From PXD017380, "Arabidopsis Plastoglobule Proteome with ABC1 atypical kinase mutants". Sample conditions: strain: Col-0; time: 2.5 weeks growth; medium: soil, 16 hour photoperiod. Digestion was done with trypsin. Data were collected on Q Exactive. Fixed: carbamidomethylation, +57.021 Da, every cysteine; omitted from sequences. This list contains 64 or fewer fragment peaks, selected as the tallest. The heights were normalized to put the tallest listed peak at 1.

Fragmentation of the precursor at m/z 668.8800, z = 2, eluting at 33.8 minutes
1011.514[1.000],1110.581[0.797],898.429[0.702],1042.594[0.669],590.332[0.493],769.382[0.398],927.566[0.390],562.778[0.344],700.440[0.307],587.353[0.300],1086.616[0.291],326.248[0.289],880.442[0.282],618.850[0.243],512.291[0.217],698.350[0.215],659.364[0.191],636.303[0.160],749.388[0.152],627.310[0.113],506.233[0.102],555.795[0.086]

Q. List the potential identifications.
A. LLVLEAADHLDK
Estimated confidence: 99%

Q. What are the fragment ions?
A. 627.310 y5; 698.350 y6; 769.382 y7; 898.429 y8; 1011.514 y9; 1110.581 y10; 555.795 y10++; 326.248 b3
Likely co-fragmented peptide: VGHDNLIGEIIR [z=2] - 587.353 y5; 700.440 y6; 927.566 y8; 1042.594 y9